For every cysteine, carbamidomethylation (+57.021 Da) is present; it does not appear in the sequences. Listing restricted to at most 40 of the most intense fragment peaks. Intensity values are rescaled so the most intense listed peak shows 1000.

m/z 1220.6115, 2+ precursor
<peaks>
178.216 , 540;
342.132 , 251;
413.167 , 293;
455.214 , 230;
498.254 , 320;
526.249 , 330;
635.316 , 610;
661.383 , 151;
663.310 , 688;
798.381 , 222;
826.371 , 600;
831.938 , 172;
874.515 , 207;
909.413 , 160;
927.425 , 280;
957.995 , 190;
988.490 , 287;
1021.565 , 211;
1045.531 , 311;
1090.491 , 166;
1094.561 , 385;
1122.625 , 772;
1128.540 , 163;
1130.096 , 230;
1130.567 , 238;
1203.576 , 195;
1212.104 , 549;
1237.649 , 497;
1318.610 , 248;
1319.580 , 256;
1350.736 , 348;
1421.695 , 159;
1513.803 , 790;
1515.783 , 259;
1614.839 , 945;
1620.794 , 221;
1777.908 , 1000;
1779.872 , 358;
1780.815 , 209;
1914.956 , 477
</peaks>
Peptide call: APDELHYTYLDTFGRPVIVAY
How sure: secure
Precursor error: -1.1 ppm; Intensity explained: 80%; Bonds covered: 14 of 20; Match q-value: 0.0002; Peptide ends: one end was not made by the enzyme
Interpreted peaks:
internal PDE 342.13
b4 413.17
internal PDEL 455.21
a5 498.25
b5 526.25
a6 635.32
y6 661.38
b6 663.31
a7 798.38
b7 826.37
y8 874.52
b8-H2O 909.41
b8 927.43
y16++ 958.00
b17++ 988.49
y9 1021.57
b9 1090.49
b19++ 1094.56
y10 1122.63
b20++ 1130.10
b10 1203.58
p-NH3++ 1212.10
y11 1237.65
b11 1318.61
y12 1350.74
y13 1513.80
y14 1614.84
y15 1777.91
y16 1914.96

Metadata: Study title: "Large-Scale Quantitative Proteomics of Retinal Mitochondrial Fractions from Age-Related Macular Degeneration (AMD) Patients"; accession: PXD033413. Species of origin: Homo sapiens. Sample details: material: retinal pigment epithelium, organelle-enriched fraction; clinical group: early AMD (Minnesota Grading System stage 2). The proteins had been digested by trypsin. Mass spectrometer used: Orbitrap Fusion Lumos.